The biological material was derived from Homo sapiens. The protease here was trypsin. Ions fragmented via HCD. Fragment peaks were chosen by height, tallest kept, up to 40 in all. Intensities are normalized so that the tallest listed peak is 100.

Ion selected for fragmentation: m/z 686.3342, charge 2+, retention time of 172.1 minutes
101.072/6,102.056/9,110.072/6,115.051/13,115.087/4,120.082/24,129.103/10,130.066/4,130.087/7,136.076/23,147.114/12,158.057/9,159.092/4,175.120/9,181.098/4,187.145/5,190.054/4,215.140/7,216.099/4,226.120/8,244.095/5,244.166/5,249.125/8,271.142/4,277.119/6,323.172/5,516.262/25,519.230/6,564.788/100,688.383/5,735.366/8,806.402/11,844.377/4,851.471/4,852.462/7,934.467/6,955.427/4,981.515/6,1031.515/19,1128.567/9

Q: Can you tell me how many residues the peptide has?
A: The peptide is 12 residues long.

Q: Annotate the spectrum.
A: y1+ +R = 175.120, y6+ = 735.366, y7+ +A = 806.402, y8+ +Q = 934.467, y9+ +P = 1031.515, y9++ = 516.262, y10+ +P = 1128.567, y10++ = 564.788, b1+ +(carb)-A = 115.051, b2+ +E = 244.095, a2+ = 216.099, internal PQ = 226.120, internal PPQ = 323.172, imm. Q = 101.072, imm. E = 102.056

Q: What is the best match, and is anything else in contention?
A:
1. (carb)-AEPPQAMNALMR 99%

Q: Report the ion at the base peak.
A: What appears at m/z 564.788 is y10++, namely the last 10 residues (PPQAMNALMR), charge 2+.

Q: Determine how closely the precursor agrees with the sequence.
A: The computed m/z is 686.3290; the error is therefore +7.5 ppm.

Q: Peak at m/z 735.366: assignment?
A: Ion y6+ is the peak at m/z 735.366: the last 6 residues (MNALMR), charge 1+.